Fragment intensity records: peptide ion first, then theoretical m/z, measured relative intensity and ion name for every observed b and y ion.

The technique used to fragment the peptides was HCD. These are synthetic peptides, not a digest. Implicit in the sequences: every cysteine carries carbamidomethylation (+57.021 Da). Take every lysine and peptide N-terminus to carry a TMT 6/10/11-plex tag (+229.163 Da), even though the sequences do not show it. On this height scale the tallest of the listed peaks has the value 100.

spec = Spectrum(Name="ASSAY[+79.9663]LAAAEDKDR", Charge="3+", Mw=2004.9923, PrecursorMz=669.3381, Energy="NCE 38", x=[175.119,290.146,301.207,324.206,381.719,388.239,475.271,481.759,517.277,546.308,552.796,609.338,647.404,762.431,789.338,809.887,853.403,858.934,891.473,902.422,916.448,962.510,973.459,1033.548,1044.496,1104.585,1115.534,1217.669,1244.576,1359.603,1531.735], intensity=[100,4,17,41,18,8,7,18,17,23,7,4,8,4,27,3,11,3,5,20,42,8,11,5,5,5,3,2,3,5,2], label=["y1","y2","b1","y3^2","y4^2","b2","b3","y6^2","y7^2","b4","y8^2","y9^2","y3","y4","b5","y12^2","y13^2","b12^2","y5","b6","b13^2","y6","b7","y7","b8","y8","b9","y9","b10","b11","y11"])

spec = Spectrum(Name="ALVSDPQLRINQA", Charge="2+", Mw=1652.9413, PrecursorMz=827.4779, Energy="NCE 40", x=[218.114,301.207,332.156,414.291,513.360,600.392,601.342,605.361,714.426,715.419,812.472,842.484,939.537,940.530,1053.614,1054.564,1141.596,1240.664,1353.749], intensity=[2,66,2,50,22,10,2,2,4,62,2,1,100,72,1,2,2,2,2], label=["y2","b1","y3","b2","b3","b4","y5","b9^2","y6","b5","b6","y7","y8","b7","b8","y9","y10","y11","y12"])

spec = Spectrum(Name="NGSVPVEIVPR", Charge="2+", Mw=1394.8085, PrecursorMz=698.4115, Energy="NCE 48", x=[175.119,272.172,344.213,371.240,401.235,484.324,488.267,587.335,613.367,684.388,712.435,783.456,809.488,908.556,912.499,995.588,1052.610], intensity=[42,52,23,9,23,21,84,100,3,5,2,17,11,3,19,2,2], label=["y1","y2","b1","y3","b2","y4","b3","b4","y5","b5","y6","b6","y7","y8","b7","y9","y10"])

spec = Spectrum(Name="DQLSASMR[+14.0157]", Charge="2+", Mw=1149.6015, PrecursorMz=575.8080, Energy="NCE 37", x=[189.135,320.175,345.197,407.207,473.256,565.276,586.340,673.372,678.360,744.409,806.419,831.441,962.481], intensity=[100,2,19,2,11,8,6,9,4,10,11,17,8], label=["y1","y2","b1","y3","b2","y5","b3","b4","y6","b5","y7","b6","b7"])

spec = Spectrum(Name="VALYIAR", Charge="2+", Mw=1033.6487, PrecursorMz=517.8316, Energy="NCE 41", x=[175.119,246.156,329.239,359.240,400.276,513.360,522.303,635.388,676.423,706.425,789.507], intensity=[83,11,27,7,47,100,10,9,88,31,16], label=["y1","y2","b1","y3","b2","b3","y4","y5","b4","y6","b5"])

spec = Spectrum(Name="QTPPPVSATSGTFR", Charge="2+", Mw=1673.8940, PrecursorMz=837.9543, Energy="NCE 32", x=[175.119,322.187,358.229,459.276,480.257,511.767,556.329,560.293,567.289,608.820,659.344,668.336,739.373,826.405,849.503,925.474,936.535,1007.572,1022.527,1108.620,1119.579,1195.652,1216.632,1252.673,1317.680,1353.721,1500.790], intensity=[14,2,70,95,2,3,3,20,2,19,5,3,3,7,5,2,3,3,13,2,23,1,100,1,27,1,4], label=["y1","y2","b1","b2","y4","y10^2","b3","y11^2","y5","y12^2","y13^2","y6","y7","y8","b6","y9","b7","b8","y10","b9","y11","b10","y12","b11","y13","b12","b13"])